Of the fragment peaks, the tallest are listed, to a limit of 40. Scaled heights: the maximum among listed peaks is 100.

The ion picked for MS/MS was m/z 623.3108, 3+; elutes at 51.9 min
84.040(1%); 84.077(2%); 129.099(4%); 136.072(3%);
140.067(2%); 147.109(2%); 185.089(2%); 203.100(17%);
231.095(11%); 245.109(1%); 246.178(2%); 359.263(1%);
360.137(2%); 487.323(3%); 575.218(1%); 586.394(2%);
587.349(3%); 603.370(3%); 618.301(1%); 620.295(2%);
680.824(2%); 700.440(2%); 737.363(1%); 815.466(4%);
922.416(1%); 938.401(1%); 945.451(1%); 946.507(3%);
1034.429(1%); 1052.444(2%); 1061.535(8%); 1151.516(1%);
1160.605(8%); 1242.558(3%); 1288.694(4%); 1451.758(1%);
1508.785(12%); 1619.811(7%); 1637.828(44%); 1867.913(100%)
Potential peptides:
1. TEEGYKVDMDNVQIVK, 99%
Elemental formula: C80H130N20O29S | Bond coverage: 13 of 15 | Residues whose order the peaks leave open: T1-E2, V15-K16
Annotated peaks:
1867.913: precursor
1637.828: y14
203.100: a2
1508.785: y13
231.095: b2
1061.535: y9
1160.605: y10
1619.811: y14-H2O
815.466: y7
1288.694: y11
487.323: y4
946.507: y8
700.440: y6
246.178: y2
586.394: y5
360.137: b3
359.263: y3
1451.758: y12
922.416: b8

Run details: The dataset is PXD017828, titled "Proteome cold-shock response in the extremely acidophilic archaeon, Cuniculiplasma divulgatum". The sample comes from Cuniculiplasma divulgatum. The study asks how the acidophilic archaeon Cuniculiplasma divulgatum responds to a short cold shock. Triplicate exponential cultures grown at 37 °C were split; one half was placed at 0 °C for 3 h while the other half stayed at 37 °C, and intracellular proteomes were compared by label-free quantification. Sample conditions: strain: S5 (JCM 30642T); material: cells; medium: modified DSMZ medium 88. Proteins were proteolysed with trypsin.